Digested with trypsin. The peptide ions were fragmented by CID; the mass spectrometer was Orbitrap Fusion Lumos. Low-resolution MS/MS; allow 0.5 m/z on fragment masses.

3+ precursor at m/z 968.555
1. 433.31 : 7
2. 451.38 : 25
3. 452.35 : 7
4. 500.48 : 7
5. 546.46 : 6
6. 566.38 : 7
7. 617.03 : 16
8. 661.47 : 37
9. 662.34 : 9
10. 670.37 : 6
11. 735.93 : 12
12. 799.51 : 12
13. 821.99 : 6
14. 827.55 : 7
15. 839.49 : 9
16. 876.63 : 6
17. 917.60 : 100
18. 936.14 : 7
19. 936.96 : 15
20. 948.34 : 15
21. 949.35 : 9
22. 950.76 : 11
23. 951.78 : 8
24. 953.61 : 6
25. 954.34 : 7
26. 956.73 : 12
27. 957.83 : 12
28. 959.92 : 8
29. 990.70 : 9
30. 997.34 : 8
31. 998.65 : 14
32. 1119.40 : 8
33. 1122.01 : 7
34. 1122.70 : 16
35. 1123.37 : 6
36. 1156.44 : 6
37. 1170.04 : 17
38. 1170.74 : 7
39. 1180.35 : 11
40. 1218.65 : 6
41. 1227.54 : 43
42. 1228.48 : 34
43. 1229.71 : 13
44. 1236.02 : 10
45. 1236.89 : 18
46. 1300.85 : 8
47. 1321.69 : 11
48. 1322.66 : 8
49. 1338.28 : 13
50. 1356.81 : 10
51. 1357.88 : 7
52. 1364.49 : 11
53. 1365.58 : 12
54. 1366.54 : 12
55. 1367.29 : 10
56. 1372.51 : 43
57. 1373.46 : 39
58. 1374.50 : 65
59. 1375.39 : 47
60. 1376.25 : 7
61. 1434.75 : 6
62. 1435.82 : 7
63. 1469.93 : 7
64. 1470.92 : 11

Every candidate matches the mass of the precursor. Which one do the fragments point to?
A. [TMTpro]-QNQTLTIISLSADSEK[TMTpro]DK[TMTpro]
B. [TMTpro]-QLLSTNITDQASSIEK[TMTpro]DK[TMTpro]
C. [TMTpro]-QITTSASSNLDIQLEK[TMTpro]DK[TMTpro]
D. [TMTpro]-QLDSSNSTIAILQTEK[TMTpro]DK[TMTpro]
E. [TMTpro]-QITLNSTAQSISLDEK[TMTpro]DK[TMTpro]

The answer is D, [TMTpro]-QLDSSNSTIAILQTEK[TMTpro]DK[TMTpro]. Matched ions (b and y): 9 for A, 9 for B, 8 for C, 18 for D and 9 for E.

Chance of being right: 99%
Ion assignments: 451.38 is y1, 452.35 is y1+i, 546.46 is b2, 566.38 is y2, 617.03 is b9-H2O^2, 661.47 is b3 or b10^2, 827.55 is y9^2, 953.61 is b15^2, 998.65 is y3, 1170.04 is b16^2, 1170.74 is y16-H2O^2, 1227.54 is b17^2, 1236.02 is y17^2, 1321.69 is b10, 1322.66 is b10+i, 1356.81 is y6, 1357.88 is y6+i, 1434.75 is b11, 1469.93 is y7